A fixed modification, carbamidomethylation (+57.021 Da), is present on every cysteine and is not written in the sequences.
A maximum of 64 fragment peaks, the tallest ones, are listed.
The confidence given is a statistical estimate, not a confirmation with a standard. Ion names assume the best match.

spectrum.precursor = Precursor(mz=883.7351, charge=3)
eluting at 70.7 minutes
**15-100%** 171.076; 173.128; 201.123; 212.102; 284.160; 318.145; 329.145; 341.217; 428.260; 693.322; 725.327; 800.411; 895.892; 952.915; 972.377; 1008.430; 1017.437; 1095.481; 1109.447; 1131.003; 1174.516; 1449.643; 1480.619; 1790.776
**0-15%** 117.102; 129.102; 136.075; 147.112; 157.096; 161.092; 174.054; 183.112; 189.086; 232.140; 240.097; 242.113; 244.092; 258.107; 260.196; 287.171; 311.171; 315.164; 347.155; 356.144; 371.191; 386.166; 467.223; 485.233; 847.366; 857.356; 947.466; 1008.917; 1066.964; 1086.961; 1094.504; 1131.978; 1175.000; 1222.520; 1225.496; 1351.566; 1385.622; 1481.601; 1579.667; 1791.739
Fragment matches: 147.11 [y1 +K] | 260.20 [y2 +L] | 857.36 [y6] | 972.38 [y7 +D] | 1109.45 [y8 +H] | 1222.52 [y9 +I] | 1351.57 [y10 +E] | 1480.62 [y11 +E] | 1579.67 [y12 +V] | 847.37 [y13(2+) +N] | 1790.78 [y14 +P] | 895.89 [y14(2+)] | 952.92 [y15(2+) +N] | 1017.44 [y16(2+) +E] | 1066.96 [y17(2+) +V] | 1095.48 [y18(2+) +G] | 1131.00 [y19(2+) +A] | 1174.52 [y20(2+) +S] | 201.12 [b2 +IS] | 129.10 [y1-H2O] | 1008.43 [y16-H2O(2+)] | 1008.92 [y16-NH3(2+)] | 1086.96 [y18-NH3(2+)] | 183.11 [b2-H2O] | 284.16 [b3-H2O] | 371.19 [b4-H2O] | 173.13 [a2] | 157.10 [internal-GV] | 161.09 [internal-ST-CO] | 171.08 [internal-ST-H2O] | 189.09 [internal-ST] | 212.10 [internal-NP] | 244.09 [internal-EN] | 311.17 [internal-PNV] | 315.16 [internal-SAGV] | 347.16 [internal-STSA] | 136.08 [Imm-Y]
Interpretation: ISTSAGVENPNVEEIHDCCNYLK (very high, 99%)
Monoisotopic mass: 2648.1847 Da
Matched intensity: 62%
Bond coverage: 18 of 22
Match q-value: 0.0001
Precursor neutral mass: 2648.183 Da

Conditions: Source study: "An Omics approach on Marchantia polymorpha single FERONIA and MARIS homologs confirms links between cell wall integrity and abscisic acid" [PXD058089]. Biological source: Marchantia polymorpha. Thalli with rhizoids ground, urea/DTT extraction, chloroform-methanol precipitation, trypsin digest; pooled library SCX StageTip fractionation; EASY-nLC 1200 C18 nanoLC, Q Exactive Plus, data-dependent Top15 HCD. Sample conditions: run type: fraction series; material: thallus with rhizoids; pooled conditions: Tak-1, Tak-2, Mpfer-1, Mpmri-1; extract: strong cation exchange fractionation; fraction: SCX fraction 6. Proteolysis: trypsin. Fragment spectra were generated by HCD and measured on Q Exactive Plus.